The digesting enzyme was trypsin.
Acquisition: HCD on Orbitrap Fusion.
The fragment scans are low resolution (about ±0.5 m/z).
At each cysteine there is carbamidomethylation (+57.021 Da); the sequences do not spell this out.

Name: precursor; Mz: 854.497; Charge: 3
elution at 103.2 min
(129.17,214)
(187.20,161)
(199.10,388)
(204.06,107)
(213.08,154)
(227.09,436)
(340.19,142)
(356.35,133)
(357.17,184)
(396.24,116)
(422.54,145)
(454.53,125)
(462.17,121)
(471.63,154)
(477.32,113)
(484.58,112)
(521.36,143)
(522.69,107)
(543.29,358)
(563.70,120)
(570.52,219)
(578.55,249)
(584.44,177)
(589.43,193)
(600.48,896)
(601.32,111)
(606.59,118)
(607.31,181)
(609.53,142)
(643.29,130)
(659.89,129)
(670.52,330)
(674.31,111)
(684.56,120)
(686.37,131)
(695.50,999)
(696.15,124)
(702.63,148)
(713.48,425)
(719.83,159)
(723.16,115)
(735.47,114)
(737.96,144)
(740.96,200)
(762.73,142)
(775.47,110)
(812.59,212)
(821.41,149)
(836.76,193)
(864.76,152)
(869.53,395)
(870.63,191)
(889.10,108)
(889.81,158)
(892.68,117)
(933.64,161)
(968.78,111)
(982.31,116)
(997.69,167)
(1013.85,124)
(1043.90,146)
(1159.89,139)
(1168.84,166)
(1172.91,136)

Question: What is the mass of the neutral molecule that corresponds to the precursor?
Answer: Taking the proton mass 1.00728 off the m/z and then multiplying by 3 gives 2560.469 Da.

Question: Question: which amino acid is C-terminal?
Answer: It is lysine (K).

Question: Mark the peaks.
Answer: 187.20 = y2-NH3 | 199.10 = a2 | 204.06 = y2 | 227.09 = b2 | 340.19 = b3 | 543.29 = y6 | 584.44 = b5 | 600.48 = y7 | 601.32 = y7 isotope | 695.50 = y16 2+ or y8-H2O | 713.48 = y8 | 740.96 = b14 2+ | 812.59 = y9 | 869.53 = y10 | 870.63 = y10 isotope | 889.81 = y19 2+ | 968.78 = y11 | 1172.91 = b10

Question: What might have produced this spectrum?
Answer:
- LLIEDLSFKLPPGGIVGVIGPNGAGK [99%]

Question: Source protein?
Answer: Energy-dependent translational throttle protein EttA (ettA, A0A1S1P0Y7), residues 332 to 357.

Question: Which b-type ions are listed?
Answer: b2, b3, b5, b10 and b14.